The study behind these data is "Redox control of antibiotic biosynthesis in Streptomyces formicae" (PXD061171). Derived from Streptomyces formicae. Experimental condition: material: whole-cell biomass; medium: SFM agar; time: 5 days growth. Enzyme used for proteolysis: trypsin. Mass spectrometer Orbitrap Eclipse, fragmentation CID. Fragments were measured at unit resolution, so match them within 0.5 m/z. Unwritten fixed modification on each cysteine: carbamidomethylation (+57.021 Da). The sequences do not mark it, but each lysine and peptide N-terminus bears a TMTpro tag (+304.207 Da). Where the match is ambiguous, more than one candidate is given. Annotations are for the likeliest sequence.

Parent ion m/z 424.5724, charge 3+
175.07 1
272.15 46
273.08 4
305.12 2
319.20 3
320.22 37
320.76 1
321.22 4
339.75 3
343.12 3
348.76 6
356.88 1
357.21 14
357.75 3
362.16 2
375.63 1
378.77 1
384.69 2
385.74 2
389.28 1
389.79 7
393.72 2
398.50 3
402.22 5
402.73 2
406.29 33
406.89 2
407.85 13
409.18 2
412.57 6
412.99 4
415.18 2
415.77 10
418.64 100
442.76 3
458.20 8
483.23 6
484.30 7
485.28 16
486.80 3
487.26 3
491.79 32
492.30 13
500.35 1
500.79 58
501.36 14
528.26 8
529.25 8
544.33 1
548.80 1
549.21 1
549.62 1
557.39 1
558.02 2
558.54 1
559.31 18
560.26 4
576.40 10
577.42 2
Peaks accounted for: 272.15: y2 | 458.20: y4 | 559.31: y5 | 576.40: b3 | 357.21: b4^2 | 407.85: b5^2 | 500.79: b7^2 | 491.79: b7-H2O^2 | 418.64: p-H2O^3 | 560.26: y5 isotope | 577.42: b3 isotope
Peptide call: VTAHTGEPR
Estimated confidence: almost certain, 99%
Close rivals: -
Modified residues: only the fixed ones
Chemical formula: C48[13C]7H91N15[15N]2O17
Theoretical neutral mass: 1270.6954 Da
Matched intensity: 55%
Bond coverage: 4 of 8
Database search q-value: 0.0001
From protein: Nudix hydrolase domain-containing protein (KY5_7331c, A0A291QKW1)
Location: 287-295
Species: Streptomyces formicae
Observed mass: 1270.695 Da